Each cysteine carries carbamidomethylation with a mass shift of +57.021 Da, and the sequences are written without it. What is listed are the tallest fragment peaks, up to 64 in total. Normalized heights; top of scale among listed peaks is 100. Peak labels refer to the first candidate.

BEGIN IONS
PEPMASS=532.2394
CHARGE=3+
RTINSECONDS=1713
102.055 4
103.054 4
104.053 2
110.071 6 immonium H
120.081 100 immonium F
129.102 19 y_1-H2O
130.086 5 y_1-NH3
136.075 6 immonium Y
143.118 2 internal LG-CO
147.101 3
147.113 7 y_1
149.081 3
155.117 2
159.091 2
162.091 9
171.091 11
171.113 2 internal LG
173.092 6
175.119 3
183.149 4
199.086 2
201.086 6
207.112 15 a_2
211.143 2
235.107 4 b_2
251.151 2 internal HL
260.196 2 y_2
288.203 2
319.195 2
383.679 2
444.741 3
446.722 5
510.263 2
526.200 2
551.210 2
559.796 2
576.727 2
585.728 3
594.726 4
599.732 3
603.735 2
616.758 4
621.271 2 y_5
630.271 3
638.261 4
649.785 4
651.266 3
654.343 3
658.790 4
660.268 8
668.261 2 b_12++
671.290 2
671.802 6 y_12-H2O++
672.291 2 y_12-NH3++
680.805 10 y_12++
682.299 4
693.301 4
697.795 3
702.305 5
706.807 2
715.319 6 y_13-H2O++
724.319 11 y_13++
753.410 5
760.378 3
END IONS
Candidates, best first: {"FSTSTSYSLGEHLK and a calcium ion in place of two protons (+37.947 Da), position not fixed by the fragments": "tentative, 40%"}
Observed mass: 1593.696 Da

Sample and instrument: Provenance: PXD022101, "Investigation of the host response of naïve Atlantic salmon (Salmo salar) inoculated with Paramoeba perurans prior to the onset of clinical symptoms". Source species: Salmo salar. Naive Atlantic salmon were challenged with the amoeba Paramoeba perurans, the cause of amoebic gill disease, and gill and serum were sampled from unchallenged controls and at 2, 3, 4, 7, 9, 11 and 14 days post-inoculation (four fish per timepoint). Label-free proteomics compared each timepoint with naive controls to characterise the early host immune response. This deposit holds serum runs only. Recorded for this sample: material: blood serum. The proteins were cleaved with trypsin. MS instrument: Q Exactive | fragmentation: HCD.